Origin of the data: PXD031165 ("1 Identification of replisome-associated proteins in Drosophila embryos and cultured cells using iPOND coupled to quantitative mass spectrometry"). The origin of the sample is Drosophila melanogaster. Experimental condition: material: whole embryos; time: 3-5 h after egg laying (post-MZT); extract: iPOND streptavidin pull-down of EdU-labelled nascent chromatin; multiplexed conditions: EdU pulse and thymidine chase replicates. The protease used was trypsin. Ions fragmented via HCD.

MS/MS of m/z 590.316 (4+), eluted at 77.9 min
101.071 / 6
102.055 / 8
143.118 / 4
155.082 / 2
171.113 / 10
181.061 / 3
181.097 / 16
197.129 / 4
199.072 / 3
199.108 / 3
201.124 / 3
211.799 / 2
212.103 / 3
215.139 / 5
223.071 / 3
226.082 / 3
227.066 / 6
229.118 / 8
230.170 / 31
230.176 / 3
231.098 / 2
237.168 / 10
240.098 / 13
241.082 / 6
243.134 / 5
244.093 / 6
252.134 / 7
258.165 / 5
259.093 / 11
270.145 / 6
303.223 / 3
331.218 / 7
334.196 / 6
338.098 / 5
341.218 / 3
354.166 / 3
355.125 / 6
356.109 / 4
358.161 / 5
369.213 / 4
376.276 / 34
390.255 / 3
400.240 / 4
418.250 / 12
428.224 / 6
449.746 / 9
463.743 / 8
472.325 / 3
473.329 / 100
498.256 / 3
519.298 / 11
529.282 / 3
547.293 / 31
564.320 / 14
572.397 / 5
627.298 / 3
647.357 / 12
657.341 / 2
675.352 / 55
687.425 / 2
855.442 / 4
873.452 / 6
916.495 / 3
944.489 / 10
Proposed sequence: [TMT6plex]-TSEQPTAVEEIEQDVPK[TMT6plex] - confident, 99%
PTMs: a TMT 6/10/11-plex tag on the N-terminus and a TMT 6/10/11-plex tag on K17; Elemental formula: C96[13C]8H170N22[15N]2O37; Share of listed intensity explained: 81%; Bonds covered: 10 of 16; Neutral mass: 2357.235 Da; Stretches of unproven order: P5-T6, V8-Q13
Ions assigned:
473.329 → y2
675.352 → b4
376.276 → y1
547.293 → b3
230.170 → intact tag
181.097 → int. PT-H2O
647.357 → a4
418.250 → b2
519.298 → a3
259.093 → int. EE
944.489 → b7
171.113 → int. AV
237.168 → y2^2+
102.055 → immonium E
229.118 → int. VE
331.218 → b1
252.134 → int. PTA-H2O
270.145 → int. PTA
241.082 → int. EE-H2O
873.452 → b6
244.093 → int. QD
101.071 → immonium Q
572.397 → y3
243.134 → int. EI
215.139 → int. EI-CO
358.161 → int. VEE
197.129 → int. VP
855.442 → b6-H2O
369.213 → int. PTAV
400.240 → b2-H2O
143.118 → int. AV-CO
201.124 → int. VE-CO
199.108 → int. PT
916.495 → a7
303.223 → a1
498.256 → int. PTAVE
390.255 → a2
627.298 → int. PTAVEE
529.282 → b3-H2O
657.341 → b4-H2O
687.425 → y4
231.098 → int. EE-CO